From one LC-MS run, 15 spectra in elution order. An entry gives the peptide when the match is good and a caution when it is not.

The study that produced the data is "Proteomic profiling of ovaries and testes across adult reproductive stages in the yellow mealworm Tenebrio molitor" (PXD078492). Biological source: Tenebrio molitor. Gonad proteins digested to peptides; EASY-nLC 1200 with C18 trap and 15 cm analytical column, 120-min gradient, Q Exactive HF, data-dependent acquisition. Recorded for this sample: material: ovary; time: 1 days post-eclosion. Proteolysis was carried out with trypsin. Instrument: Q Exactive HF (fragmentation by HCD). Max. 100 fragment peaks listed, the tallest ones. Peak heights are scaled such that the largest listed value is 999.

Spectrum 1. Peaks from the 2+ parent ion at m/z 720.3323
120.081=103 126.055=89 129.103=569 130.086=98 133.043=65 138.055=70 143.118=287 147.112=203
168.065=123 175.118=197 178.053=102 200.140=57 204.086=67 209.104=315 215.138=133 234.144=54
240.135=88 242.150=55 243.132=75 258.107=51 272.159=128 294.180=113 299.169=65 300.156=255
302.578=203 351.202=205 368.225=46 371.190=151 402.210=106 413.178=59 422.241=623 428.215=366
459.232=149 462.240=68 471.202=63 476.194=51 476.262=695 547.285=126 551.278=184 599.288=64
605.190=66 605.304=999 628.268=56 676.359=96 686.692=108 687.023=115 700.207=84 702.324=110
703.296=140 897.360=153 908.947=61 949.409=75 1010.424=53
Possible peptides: not identified

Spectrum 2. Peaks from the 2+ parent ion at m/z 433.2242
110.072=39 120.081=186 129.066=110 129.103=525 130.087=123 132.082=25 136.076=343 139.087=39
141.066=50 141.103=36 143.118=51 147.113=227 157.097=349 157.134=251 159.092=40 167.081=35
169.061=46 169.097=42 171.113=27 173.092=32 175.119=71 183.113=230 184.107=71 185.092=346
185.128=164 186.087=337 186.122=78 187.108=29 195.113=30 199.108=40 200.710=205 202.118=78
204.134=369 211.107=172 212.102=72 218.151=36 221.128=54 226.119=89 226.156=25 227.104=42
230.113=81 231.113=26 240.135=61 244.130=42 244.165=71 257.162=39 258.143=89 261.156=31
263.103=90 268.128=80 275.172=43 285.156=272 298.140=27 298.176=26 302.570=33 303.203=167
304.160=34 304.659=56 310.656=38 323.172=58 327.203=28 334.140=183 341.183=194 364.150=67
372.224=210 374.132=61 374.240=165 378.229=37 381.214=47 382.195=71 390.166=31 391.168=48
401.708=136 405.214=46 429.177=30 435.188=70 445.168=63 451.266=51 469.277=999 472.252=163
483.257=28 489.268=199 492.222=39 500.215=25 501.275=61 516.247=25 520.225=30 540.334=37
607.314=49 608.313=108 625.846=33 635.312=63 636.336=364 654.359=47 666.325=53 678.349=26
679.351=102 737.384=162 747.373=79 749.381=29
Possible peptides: no confident match

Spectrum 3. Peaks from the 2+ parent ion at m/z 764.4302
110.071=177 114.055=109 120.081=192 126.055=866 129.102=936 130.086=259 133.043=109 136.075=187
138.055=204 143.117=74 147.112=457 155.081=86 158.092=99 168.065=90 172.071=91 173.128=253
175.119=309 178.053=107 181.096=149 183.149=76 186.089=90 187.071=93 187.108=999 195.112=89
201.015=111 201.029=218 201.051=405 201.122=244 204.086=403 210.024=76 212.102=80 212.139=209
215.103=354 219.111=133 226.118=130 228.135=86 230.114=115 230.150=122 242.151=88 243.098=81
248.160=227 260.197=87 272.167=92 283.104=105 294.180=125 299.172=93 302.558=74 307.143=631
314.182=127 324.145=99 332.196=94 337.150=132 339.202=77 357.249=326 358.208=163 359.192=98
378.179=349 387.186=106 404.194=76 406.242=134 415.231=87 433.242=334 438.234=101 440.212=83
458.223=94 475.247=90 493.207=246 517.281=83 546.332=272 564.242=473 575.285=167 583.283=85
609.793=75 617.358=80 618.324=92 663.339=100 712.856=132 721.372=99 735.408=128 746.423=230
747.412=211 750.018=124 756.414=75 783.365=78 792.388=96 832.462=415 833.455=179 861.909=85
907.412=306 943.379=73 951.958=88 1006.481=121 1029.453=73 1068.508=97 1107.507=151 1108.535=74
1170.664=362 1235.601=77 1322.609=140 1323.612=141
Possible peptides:
- KTQPQIPQSYPLK | probable, 85%
Explained peaks:
  129.102 y1-H2O
  147.112 y1
  832.462 y7
  1170.664 y10
  357.249 y3
  130.086 y1-NH3
  212.139 b2-H2O
  136.075 Imm-Y
  358.208 b3
  735.408 y6
  230.150 b2
  438.234 b4-NH3
  260.197 y2

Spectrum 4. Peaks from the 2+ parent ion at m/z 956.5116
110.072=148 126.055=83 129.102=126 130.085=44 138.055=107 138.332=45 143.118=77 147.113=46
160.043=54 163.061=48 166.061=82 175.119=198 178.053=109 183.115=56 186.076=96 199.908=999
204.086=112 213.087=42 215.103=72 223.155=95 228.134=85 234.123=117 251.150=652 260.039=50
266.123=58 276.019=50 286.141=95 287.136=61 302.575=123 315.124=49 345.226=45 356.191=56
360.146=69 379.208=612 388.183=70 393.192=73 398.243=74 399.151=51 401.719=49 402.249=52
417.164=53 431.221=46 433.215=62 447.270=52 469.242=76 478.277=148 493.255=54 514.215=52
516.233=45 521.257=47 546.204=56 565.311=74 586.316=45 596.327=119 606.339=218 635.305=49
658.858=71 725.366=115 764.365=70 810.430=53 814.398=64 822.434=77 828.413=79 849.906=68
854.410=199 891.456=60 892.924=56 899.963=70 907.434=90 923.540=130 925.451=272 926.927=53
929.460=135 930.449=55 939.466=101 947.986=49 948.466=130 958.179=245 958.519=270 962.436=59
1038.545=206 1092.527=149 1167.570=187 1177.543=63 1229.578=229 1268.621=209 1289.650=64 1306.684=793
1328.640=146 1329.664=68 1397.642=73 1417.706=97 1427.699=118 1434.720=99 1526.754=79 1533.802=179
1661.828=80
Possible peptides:
- LHQVQPNGDINLHTGIR | probable, 95%
Explained peaks:
  1306.684 y12
  251.150 b2
  379.208 b3
  606.339 b5
  175.119 y1
  1533.802 y14
  110.072 Imm-H
  478.277 b4
  923.540 y8
  725.366 b13-NH3(2+)
  1417.706 y13-NH3
  223.155 a2
  286.141 GDI internal
  822.434 y15-H2O(2+)
  899.963 y16(2+)
  1289.650 y12-NH3
  891.456 y16-NH3(2+)
  356.191 QVQ internal
  947.986 p-NH3(2+)
  345.226 y3

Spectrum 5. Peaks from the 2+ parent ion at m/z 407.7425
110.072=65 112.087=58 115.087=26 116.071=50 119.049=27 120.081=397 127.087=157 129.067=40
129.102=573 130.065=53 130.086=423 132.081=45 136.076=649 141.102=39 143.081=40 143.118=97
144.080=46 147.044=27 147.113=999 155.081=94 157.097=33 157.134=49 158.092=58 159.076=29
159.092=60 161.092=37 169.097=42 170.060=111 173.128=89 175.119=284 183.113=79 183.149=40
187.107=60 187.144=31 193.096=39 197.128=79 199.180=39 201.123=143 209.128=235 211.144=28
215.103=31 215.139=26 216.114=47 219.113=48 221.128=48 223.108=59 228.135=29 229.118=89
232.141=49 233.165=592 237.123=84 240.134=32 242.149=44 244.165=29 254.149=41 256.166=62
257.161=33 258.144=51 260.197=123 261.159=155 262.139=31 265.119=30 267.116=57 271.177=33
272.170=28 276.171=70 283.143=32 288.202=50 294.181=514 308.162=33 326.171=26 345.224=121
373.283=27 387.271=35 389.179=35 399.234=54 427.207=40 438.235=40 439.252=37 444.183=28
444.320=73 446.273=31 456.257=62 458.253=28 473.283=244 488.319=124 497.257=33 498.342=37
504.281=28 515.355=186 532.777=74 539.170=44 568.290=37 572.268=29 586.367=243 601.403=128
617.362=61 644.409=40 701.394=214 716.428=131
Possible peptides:
- LDIQLGR | probable, 95%
Explained peaks:
  175.119 y1
  473.283 y4
  586.367 y5
  701.394 y6
  201.123 a2
  345.224 y3
  229.118 b2
  456.257 y4-NH3
  112.087 Imm-R-NH3
  158.092 y1-NH3
  399.234 p-NH3(2+)
  232.141 y2

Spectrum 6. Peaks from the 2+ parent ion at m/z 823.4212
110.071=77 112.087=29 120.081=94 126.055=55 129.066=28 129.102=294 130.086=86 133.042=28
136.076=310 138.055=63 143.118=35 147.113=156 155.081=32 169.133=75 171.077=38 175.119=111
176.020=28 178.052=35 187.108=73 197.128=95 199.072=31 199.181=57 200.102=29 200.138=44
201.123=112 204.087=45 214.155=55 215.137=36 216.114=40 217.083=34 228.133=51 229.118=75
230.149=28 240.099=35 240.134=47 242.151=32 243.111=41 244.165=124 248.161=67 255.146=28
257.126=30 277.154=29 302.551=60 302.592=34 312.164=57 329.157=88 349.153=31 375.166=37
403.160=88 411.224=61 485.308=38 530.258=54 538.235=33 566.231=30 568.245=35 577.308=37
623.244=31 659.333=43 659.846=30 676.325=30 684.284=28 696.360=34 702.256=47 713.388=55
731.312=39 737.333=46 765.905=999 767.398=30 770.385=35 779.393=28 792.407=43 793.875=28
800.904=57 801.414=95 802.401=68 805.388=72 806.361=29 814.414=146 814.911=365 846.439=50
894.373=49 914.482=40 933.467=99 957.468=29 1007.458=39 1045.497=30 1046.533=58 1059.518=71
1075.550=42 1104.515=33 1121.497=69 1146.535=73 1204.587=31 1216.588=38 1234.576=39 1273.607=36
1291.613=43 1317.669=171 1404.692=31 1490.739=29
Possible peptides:
- QLLSETQGLNSDNVK | favoured, 80%
Explained peaks:
  814.911 p-NH3(2+)
  129.102 y1-H2O
  147.113 y1
  814.414 p-H2O(2+)
  130.086 y1-NH3
  214.155 a2
  846.439 y8
  1291.613 y12
  1075.550 y10
  1273.607 y12-H2O
  242.151 b2
  1404.692 y13
  1204.587 y11
  676.325 y6
  957.468 y9-NH3

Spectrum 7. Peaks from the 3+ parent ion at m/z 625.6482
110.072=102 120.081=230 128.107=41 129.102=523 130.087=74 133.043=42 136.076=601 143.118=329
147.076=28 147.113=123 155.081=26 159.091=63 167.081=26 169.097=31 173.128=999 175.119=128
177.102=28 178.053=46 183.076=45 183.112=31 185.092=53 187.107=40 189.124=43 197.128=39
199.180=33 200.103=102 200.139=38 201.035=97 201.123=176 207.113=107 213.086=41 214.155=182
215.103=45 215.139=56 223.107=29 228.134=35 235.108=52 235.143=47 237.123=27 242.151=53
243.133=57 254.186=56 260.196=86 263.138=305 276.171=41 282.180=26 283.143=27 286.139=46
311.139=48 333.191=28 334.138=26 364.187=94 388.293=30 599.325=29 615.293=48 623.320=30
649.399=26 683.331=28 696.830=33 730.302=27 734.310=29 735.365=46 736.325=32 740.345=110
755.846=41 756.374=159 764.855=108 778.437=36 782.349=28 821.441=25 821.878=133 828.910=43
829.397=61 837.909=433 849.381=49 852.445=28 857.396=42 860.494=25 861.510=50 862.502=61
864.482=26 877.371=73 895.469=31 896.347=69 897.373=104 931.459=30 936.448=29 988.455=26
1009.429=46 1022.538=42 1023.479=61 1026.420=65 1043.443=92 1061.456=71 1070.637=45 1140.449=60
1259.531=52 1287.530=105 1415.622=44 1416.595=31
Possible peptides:
- SIYGERFEDENFKLK | probable, 95%
Explained peaks:
  173.128 a2
  136.076 Imm-Y
  129.102 y1-H2O
  837.909 y13(2+)
  120.081 Imm-F
  201.123 b2
  756.374 y12(2+)
  147.113 y1
  364.187 b3
  260.196 y2
  130.087 y1-NH3
  829.397 y13-NH3(2+)
  828.910 y13-H2O(2+)
  183.112 b2-H2O
  388.293 y3
  649.399 y5

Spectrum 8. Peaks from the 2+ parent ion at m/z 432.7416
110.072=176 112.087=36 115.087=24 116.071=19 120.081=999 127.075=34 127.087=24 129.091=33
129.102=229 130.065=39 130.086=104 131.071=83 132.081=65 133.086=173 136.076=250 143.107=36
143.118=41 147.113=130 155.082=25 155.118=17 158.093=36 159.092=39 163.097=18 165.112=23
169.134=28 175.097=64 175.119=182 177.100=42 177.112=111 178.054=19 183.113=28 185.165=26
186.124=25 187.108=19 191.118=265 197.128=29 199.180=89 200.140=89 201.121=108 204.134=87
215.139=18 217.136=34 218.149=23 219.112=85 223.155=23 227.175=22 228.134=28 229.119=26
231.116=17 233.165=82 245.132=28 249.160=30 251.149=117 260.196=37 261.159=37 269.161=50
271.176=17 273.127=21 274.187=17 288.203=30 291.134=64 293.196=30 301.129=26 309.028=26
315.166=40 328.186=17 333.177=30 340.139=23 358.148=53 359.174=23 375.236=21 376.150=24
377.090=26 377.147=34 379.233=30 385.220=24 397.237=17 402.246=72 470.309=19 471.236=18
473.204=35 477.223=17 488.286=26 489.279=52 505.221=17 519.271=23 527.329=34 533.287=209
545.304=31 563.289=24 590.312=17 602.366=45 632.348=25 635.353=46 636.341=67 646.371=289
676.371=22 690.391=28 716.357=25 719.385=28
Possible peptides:
- AFLMNLR | probable, 85%
Explained peaks:
  120.081 Imm-F
  646.371 y5
  191.118 a2
  533.287 y4
  175.119 y1
  219.112 b2
  402.246 y3
  112.087 Imm-R-NH3
  158.093 y1-NH3
  288.203 y2
  385.220 y3-NH3
  359.174 LMN internal
  271.176 y2-NH3

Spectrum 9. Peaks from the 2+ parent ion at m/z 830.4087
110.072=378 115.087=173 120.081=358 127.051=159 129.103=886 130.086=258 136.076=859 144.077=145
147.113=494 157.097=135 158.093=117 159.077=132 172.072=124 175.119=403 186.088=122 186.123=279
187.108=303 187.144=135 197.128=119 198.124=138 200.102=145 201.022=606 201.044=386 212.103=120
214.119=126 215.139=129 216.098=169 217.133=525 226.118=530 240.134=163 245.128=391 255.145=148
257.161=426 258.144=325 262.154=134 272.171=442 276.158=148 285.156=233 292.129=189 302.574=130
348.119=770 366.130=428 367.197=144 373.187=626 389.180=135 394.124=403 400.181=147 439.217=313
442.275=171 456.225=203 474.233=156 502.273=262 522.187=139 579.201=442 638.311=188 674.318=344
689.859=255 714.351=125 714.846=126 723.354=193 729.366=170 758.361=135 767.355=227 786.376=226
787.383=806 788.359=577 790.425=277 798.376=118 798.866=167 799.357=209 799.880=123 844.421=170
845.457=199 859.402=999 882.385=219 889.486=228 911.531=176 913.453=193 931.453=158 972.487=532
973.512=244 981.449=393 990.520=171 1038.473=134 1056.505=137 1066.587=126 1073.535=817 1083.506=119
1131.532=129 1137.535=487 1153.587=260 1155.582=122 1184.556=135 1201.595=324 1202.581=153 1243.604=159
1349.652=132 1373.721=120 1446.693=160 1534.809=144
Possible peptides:
- DVPFQTLANGDNNVR | secure, 99%
Explained peaks:
  859.402 y8
  1073.535 y10
  373.187 PFQ internal
  788.359 y7
  972.487 y9
  257.161 y2-NH3
  175.119 y1
  120.081 Imm-F
  674.318 y6
  1201.595 y11
  187.108 a2
  502.273 y4
  723.354 y13(2+)
  474.233 PFQT internal
  1056.505 y10-NH3
  1184.556 y11-NH3
  714.846 y13-NH3(2+)
  714.351 y13-H2O(2+)
  158.093 y1-NH3

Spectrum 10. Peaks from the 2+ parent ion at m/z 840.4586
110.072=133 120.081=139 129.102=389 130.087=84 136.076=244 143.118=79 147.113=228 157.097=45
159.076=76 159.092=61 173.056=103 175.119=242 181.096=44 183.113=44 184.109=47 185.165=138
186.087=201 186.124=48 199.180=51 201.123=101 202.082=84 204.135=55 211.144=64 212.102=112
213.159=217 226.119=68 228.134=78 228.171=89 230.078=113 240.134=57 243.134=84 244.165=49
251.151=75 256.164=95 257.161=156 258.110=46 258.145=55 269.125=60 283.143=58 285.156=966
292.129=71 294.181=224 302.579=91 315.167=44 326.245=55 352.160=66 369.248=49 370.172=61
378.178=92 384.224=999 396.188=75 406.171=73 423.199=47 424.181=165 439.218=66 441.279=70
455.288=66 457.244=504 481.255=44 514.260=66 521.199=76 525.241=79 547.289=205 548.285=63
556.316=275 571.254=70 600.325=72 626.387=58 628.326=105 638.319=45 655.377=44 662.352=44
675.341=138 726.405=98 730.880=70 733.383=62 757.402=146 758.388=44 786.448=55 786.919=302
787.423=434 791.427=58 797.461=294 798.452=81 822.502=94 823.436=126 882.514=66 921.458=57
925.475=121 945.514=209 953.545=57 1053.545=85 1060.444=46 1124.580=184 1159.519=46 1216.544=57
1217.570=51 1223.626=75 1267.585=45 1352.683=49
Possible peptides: not identified

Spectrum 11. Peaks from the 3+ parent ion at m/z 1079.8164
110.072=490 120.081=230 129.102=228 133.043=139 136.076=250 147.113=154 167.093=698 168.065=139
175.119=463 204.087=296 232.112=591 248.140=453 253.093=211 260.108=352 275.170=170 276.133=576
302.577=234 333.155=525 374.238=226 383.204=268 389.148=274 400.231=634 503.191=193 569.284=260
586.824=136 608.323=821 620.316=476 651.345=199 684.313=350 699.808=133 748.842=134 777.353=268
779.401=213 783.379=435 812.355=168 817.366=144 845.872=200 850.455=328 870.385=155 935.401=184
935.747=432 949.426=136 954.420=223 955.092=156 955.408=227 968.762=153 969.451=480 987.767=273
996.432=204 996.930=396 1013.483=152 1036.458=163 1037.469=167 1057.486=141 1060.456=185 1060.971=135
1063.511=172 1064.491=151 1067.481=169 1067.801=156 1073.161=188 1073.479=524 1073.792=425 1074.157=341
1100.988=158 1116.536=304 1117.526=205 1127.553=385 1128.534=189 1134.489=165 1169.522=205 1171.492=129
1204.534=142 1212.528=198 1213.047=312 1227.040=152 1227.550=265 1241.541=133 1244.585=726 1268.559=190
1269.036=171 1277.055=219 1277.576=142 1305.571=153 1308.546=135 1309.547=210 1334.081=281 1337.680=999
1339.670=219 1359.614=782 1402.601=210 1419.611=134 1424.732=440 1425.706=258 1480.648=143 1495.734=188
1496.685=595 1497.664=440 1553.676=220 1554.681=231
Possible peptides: no reliable match

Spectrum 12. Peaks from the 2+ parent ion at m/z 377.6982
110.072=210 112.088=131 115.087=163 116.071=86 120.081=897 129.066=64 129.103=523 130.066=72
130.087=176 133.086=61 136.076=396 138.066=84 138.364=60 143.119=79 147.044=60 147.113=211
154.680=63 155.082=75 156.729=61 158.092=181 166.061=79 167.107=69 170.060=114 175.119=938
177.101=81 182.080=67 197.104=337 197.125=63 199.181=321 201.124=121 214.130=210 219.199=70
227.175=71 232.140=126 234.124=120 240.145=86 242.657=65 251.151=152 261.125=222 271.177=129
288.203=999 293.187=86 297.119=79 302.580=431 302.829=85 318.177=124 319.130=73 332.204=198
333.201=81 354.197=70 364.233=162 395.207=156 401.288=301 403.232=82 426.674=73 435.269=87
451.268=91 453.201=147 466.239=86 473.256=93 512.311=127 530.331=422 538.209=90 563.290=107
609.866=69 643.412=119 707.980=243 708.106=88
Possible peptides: not identified

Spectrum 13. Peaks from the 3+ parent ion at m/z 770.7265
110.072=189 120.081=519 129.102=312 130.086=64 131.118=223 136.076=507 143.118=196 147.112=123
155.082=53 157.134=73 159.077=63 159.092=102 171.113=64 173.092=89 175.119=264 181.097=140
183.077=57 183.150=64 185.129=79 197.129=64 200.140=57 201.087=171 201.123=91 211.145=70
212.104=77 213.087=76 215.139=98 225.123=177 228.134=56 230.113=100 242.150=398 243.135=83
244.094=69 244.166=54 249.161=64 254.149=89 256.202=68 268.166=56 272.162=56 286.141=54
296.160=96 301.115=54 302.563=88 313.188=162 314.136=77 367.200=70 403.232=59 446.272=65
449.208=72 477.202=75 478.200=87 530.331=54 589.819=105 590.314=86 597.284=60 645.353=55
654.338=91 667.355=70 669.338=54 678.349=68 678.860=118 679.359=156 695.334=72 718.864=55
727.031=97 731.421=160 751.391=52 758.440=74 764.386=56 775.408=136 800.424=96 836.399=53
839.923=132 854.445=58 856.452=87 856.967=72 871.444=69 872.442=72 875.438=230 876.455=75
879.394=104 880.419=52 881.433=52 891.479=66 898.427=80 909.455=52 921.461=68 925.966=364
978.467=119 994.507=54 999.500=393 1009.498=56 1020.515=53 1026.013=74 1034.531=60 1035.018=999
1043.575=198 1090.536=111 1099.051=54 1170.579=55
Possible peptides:
- IQAFTAEIEEIRGNYESALR | secure, 99%
Explained peaks:
  1035.018 y18(2+)
  120.081 Imm-F
  136.076 Imm-Y
  242.150 b2
  999.500 y17(2+)
  925.966 y16(2+)
  175.119 y1
  875.438 y15(2+)
  225.123 b2-NH3
  201.087 AE internal
  313.188 b3
  775.408 y13(2+)
  839.923 y14(2+)
  1090.536 y19-NH3(2+)
  589.819 y10(2+)
  215.139 EI-CO internal
  296.160 b3-NH3
  654.338 y11(2+)
  173.092 TA internal
  254.149 SAL-H2O internal
  856.452 b8-H2O
  243.135 EI internal
  185.129 AL internal
  1026.013 y18-H2O(2+)
  157.134 AL-CO internal
  446.272 y4
  159.077 SA internal
  183.077 AE-H2O internal
  272.162 SAL internal
  718.864 y12(2+)
  1099.051 y19(2+)
  155.082 TA-H2O internal

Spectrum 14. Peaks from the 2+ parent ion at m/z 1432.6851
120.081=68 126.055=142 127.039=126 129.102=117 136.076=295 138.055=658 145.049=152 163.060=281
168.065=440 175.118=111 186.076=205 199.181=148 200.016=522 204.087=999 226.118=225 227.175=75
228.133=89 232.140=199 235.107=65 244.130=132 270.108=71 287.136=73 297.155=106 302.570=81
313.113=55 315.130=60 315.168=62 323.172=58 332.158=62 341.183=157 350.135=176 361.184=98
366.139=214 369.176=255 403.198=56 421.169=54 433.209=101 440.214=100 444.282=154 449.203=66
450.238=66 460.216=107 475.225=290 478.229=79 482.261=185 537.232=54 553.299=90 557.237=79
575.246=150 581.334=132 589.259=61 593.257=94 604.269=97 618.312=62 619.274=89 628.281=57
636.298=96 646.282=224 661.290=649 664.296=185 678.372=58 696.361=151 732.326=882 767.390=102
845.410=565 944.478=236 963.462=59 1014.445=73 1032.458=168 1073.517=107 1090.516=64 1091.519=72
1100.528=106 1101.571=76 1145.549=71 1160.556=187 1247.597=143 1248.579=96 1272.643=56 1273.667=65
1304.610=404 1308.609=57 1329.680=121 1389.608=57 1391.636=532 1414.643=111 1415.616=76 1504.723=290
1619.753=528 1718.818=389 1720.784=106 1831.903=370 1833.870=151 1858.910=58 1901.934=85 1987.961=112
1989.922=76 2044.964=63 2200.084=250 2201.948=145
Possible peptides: unknown

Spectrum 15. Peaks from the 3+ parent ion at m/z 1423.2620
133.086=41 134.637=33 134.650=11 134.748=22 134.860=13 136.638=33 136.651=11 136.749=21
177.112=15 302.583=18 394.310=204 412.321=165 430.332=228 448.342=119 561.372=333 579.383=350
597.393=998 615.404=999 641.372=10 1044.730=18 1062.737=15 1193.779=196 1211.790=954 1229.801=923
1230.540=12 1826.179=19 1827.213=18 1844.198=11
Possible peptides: unassigned